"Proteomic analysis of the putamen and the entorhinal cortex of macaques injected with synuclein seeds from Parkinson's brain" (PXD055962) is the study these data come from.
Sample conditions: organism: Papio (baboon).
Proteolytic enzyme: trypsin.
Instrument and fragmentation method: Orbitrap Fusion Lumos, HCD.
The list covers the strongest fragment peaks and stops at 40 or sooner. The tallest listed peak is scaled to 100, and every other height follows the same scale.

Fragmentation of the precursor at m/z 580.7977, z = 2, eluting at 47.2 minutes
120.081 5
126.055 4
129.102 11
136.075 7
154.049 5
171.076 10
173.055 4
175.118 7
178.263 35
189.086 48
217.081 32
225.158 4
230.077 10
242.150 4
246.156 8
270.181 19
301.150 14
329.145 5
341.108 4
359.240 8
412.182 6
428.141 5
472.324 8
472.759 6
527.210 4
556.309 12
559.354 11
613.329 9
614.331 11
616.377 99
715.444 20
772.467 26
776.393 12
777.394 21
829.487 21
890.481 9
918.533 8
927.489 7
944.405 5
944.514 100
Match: SEN[Deamidated]GGVGSLLAR
Est. probability: 0.99
Other contenders: none found
Precursor mass error: -2.1 ppm
Bond coverage: 10 of 11
Neutral mass: 1159.581 Da
Order taken from the database: S1-E2
Fragment annotation:
| m/z | ion |
|---|---|
| 173.06 | N[Deamidated]G internal |
| 175.12 | y1 |
| 189.09 | a2 |
| 217.08 | b2 |
| 230.08 | N[Deamidated]GG internal |
| 246.16 | y2 |
| 301.15 | GVGS internal |
| 329.15 | N[Deamidated]GGV internal |
| 359.24 | y3 |
| 428.14 | b5-H2O |
| 472.32 | y4 |
| 472.76 | y10++ |
| 527.21 | b6-H2O |
| 559.35 | y5 |
| 616.38 | y6 |
| 715.44 | y7 |
| 772.47 | y8 |
| 829.49 | y9 |
| 927.49 | y10-NH3 |
| 944.51 | y10 |